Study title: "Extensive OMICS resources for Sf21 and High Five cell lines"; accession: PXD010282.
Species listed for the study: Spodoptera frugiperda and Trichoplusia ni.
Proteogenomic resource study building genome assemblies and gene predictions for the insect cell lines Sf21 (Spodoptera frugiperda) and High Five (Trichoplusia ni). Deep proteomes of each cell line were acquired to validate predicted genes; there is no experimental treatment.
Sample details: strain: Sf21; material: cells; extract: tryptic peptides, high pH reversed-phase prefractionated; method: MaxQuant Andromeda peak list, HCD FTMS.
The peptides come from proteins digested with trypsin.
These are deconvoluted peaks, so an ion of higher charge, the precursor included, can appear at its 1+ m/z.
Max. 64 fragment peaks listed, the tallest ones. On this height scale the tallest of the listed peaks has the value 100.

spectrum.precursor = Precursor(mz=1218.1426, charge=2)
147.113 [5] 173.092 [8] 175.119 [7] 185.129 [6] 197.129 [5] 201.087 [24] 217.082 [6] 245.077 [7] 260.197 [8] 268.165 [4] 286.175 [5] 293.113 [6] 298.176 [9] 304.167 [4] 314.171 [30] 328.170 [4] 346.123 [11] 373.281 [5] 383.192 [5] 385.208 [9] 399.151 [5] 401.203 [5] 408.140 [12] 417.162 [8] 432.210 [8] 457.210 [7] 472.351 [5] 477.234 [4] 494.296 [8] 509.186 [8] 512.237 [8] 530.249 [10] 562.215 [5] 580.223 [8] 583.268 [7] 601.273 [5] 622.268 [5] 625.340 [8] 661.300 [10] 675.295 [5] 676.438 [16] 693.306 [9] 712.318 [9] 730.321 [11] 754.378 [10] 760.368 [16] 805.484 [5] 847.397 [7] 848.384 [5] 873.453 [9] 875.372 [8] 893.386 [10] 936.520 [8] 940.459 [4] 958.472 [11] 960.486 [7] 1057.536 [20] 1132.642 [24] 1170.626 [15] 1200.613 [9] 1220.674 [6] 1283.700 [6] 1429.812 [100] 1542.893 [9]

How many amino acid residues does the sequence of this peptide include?
Number of residues: 22.

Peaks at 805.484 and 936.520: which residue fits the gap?
The observed gap, 131.036, agrees with the residue mass of methionine (M), 131.040.

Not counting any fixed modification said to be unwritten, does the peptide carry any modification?
None to report.

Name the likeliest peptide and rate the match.
AELATDEYIPLSPVMEGFVILK
Probability: 99%

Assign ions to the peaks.
147.113: y(1)
173.092: a(2)
185.129: LA internal
197.129: PV internal
201.087: b(2)
217.082: TD internal
245.077: DE internal
260.197: y(2)
286.175: a(3)
293.113: EY internal
298.176: PLS internal
304.167: GFV internal
314.171: b(3)
328.170: PVM internal
346.123: TDE internal
373.281: y(3)
385.208: b(4)
401.203: LATD internal
408.140: DEY internal
417.162: ATDE internal
457.210: PVME internal
472.351: y(4)
494.296: PLSPV internal
509.186: TDEY internal
583.268: b(6)-H2O
625.340: PLSPVM internal
661.300: PVMEGF internal
676.438: y(6)
712.318: b(7)-H2O
730.321: b(7)
805.484: y(7)
875.372: b(8)-H2O
893.386: b(8)
936.520: y(8)
1132.642: y(10)
1429.812: y(13)
1542.893: y(14)

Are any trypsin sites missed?
No, none.

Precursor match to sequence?
The m/z calculates to 1218.1426, so the error is 0.0 ppm.

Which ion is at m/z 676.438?
It is y(6) at m/z 676.438: the last 6 residues (GFVILK), charge 1+.

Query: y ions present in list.
y1, y2, y3, y4, y6, y7, y8, y10, y13 and y14.